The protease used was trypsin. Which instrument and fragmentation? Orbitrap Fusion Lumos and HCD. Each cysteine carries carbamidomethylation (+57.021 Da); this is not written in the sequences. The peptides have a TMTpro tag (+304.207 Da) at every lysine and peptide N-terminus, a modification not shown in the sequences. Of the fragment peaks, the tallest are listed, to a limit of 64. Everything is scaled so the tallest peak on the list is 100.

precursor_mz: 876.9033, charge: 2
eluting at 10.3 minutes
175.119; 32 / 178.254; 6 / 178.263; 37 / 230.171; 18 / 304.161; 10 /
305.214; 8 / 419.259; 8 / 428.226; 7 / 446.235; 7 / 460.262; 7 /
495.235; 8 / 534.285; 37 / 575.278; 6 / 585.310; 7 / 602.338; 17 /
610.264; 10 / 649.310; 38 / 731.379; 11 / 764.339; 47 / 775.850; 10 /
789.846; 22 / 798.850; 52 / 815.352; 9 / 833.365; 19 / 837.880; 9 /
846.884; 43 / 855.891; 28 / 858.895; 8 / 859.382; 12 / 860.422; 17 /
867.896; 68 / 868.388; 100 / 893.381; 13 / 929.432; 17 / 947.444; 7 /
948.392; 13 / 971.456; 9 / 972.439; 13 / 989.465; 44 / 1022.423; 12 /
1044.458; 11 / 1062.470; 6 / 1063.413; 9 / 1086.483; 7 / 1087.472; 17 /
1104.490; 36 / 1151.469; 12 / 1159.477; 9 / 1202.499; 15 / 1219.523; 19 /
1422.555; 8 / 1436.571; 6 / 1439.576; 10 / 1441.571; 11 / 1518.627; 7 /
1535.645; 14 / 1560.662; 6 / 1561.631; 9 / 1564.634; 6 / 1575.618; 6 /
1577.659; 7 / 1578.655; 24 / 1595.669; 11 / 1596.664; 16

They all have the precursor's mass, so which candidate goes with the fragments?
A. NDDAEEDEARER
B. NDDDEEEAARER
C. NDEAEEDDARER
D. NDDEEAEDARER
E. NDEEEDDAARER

B = NDDDEEEAARER. Count of matched b and y ions: 11 for A, 19 for B, 9 for C, 11 for D and 11 for E.

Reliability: 0.99
What each peak is:
| m/z | ion |
|---|---|
| 868.388 | p-NH3 2+ |
| 867.896 | p-H2O 2+ |
| 764.339 | b4 |
| 989.465 | y8 |
| 649.310 | b3 |
| 534.285 | b2 |
| 1104.490 | y9 |
| 175.119 | y1 |
| 789.846 | b11 2+ |
| 1219.523 | y10 |
| 1087.472 | y9-NH3 |
| 860.422 | y7 |
| 602.338 | y5 |
| 1202.499 | y10-NH3 |
| 893.381 | b5 |
| 972.439 | y8-NH3 |
| 1022.423 | b6 |
| 1151.469 | b7 |
| 731.379 | y6 |
| 304.161 | y2 |
| 610.264 | y10 2+ |
| 971.456 | y8-H2O |
| 419.259 | b1 |
| 495.235 | y8 2+ |
| 305.214 | tag ion |
| 428.226 | EAAR internal |
| 460.262 | y3 |
| 1086.483 | y9-H2O |
| 585.310 | y5-NH3 |
| 1560.662 | b11-H2O |